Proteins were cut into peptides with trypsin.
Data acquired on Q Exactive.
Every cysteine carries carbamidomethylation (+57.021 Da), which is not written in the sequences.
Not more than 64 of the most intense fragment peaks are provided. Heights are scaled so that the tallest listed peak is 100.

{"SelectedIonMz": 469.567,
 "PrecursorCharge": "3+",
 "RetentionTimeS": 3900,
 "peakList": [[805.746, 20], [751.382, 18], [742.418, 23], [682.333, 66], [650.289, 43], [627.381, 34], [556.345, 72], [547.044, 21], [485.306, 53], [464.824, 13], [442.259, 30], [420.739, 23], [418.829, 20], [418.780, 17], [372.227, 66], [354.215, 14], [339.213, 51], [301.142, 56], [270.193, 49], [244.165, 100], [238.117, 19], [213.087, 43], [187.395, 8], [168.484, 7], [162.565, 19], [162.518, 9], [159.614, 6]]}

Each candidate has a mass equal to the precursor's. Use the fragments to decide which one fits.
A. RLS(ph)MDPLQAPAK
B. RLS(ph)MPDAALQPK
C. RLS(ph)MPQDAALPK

RLS(ph)MPDAALQPK, labeled B. Matched b and y ions stand at 2 for A, 7 for B and 3 for C.

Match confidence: 99%
Explained peaks: y2 (244.165), y3 (372.227), y4 (485.306), y5 (556.345), y6 (627.381), y7 (742.418), b2 (270.193), y3-H2O (354.215), b3-H3PO4 (339.213), b6-H3PO4 (682.333), PD internal (213.087)